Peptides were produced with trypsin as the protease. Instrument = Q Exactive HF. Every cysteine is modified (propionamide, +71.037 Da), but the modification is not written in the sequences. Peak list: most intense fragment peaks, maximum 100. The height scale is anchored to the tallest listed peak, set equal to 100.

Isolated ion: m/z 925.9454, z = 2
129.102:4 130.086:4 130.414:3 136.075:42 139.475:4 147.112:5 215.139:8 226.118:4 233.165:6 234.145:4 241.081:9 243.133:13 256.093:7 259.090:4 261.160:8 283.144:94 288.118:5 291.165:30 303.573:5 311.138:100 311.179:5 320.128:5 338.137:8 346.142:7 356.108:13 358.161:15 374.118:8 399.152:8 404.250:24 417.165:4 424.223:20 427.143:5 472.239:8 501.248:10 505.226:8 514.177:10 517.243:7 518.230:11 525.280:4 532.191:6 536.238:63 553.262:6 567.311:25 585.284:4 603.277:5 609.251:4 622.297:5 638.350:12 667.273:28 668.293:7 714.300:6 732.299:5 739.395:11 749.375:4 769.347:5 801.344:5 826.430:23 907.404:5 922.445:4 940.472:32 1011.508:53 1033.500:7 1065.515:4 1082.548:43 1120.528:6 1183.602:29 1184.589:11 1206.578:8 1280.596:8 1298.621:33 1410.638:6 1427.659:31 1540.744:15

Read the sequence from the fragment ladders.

With a charge of 2+, the precursor at m/z 925.9454 amounts to 1849.876 Da as a neutral molecule.

y-ion ladder, read starting at the C-terminus, from H2O plus a proton (19.018):
y1 147.112: +128.094 = K
y2 234.145: +87.033 = S
y3 291.165: +57.020 = G
y4 404.250: +113.085 = L/I
y5 567.311: +163.061 = Y
y6 638.350: +71.039 = A
y7 739.395: +101.045 = T
y8 826.430: +87.035 = S
y9 940.472: +114.042 = N
y10 1011.508: +71.036 = A
y11 1082.548: +71.040 = A
y12 1183.602: +101.054 = T
y13 1298.621: +115.019 = D
y14 1427.659: +129.038 = E
y15 1540.744: +113.085 = L/I
Gap from the last y ion to MH+: 310.14 = a mass that would fit F + Y

b series, reading in from the N-terminus, initial value a proton (1.007):
b2 311.138: +310.131 = a mass that would fit F + Y
b3 424.223: +113.085 = L/I
b4 553.262: +129.039 = E
b5 668.293: +115.031 = D
b6 769.347: +101.054 = T

What the steps support is [310.131]LEDTAANSTAYLGSK; they leave the rest open. Leu and Ile weigh the same, so both are written L.

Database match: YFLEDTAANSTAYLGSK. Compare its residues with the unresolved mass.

310.131: YF, 310.132 by calculation
Whole peptide: calculated 1849.873 Da, measured 1849.876.

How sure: 99%
Assignments: b2 = 311.138; a2 = 283.144; y10 = 1011.508; y11 = 1082.548; imm(Y) = 136.075; y13 = 1298.621; y9 = 940.472; y14 = 1427.659; y3 = 291.165; y12 = 1183.602; y5 = 567.311; y4 = 404.250; y8 = 826.430; b3 = 424.223; y15 = 1540.744; int. LED = 358.161; int. LE = 243.133; y6 = 638.350; y7 = 739.395; int. FL = 261.160; y13-H2O = 1280.596; int. FLED = 505.226; int. LE-CO = 215.139; b5 = 668.293; int. FL-CO = 233.165; b4 = 553.262; y14-NH3 = 1410.638; y1 = 147.112; b6 = 769.347; int. DTA = 288.118; y1-NH3 = 130.086; y11-NH3 = 1065.515; y2 = 234.145; y1-H2O = 129.102